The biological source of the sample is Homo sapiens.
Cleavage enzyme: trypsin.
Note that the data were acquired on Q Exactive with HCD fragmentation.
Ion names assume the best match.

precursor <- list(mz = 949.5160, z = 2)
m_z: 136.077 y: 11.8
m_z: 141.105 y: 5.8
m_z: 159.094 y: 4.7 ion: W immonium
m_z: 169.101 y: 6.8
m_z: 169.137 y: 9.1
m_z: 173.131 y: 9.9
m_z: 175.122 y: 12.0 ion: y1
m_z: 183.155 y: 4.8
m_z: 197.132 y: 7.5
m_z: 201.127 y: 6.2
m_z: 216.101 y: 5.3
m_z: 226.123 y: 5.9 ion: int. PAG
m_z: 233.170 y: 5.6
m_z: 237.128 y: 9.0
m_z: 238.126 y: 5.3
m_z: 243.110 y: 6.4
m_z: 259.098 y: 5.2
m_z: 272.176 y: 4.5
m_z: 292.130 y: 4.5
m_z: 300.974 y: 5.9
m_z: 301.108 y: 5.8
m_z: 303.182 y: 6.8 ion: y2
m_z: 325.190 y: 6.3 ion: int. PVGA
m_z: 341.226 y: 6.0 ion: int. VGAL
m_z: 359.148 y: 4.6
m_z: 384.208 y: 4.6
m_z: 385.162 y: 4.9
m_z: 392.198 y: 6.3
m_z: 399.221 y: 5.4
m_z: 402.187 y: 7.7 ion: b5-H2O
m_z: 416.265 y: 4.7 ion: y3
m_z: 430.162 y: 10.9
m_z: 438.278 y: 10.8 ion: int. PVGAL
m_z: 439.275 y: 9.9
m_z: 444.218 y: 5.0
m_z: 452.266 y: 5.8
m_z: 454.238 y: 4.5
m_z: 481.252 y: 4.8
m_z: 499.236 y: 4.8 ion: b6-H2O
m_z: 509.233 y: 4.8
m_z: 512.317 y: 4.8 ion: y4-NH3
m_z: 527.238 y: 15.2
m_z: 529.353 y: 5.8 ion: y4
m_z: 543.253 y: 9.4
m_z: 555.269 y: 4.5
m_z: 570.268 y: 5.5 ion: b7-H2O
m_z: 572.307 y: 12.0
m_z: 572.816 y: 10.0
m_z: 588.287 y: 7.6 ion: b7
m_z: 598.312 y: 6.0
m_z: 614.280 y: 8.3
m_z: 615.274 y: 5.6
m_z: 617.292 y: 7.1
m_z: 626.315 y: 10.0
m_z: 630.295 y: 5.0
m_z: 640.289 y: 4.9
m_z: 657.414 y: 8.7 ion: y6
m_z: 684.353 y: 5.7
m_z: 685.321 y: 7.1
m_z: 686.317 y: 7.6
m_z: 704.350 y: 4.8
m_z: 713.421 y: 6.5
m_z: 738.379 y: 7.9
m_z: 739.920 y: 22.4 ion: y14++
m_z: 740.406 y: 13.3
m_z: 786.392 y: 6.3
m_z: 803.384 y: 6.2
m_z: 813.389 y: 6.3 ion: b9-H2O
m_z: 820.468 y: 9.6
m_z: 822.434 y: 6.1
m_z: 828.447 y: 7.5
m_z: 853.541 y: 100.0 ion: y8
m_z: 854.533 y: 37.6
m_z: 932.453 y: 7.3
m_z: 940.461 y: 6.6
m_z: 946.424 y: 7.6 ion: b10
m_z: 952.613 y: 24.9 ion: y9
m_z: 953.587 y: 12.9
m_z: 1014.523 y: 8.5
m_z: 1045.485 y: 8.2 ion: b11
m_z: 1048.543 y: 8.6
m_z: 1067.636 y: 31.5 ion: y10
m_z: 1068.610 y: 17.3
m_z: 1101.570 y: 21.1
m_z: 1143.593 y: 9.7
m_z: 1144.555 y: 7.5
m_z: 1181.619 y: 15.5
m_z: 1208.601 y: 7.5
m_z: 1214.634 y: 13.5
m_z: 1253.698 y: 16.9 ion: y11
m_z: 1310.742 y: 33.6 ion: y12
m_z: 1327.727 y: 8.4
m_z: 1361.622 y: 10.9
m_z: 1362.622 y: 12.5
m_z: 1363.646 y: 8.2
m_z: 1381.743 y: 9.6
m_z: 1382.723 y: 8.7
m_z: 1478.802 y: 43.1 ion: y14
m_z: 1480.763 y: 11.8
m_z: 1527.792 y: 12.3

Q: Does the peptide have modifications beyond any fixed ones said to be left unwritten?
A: No modification to report.

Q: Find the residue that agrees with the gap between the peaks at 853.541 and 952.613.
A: The difference is 99.072, which corresponds to valine (V), residue mass 99.068.

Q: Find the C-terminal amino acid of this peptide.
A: The residue is arginine (R).

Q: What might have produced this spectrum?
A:
1. AGFGSPAGWDVPVGALIQR 99%

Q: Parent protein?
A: Melanotransferrin (MELTF, P08582), residues 478 to 496.